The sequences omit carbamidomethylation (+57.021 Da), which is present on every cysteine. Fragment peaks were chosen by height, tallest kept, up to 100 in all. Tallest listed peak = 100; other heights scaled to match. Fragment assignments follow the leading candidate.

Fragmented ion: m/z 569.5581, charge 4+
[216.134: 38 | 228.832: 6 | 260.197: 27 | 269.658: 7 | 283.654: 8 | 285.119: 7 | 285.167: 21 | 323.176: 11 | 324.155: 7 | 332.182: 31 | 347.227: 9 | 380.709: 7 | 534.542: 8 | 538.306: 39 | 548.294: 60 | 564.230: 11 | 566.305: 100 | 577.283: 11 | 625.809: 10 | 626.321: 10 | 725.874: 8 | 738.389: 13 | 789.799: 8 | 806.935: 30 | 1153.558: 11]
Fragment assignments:
y2 +KL 260.197
y3 +S 347.227
y15++ 806.935
b3 +AGR 285.167
b6 +PPS 566.305
b6++ 283.654
b7++ +P 332.182
b8++ +P 380.709
b6-H2O 548.294
b7-H2O++ 323.176
a6 538.306
SK internal 216.134
PPE internal 324.155
Putative peptide: AGRPPSPPESGPRFPAVDLSKL (fairly confident, 90%)
Modified residues: none | Mass error: -3.8 ppm | Matched intensity: 78% | Bond coverage: 6 of 21 | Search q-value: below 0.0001 | From protein: Zn-dependent hydrolase, glyoxalase II family (CCNA_00483, A0A0H3C6Y7) | Organism: Caulobacter vibrioides | Order taken from the database: A1-R3, P4-S6, E9-L19, K21-L22

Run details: Organism of origin: Caulobacter vibrioides. Sample details: strain: NA1000 derivative; material: cells; extract: anti-FLAG co-immunoprecipitation after formaldehyde crosslinking. Peptides were produced with trypsin as the protease. Acquisition details: instrument Q Exactive Plus, fragmentation HCD.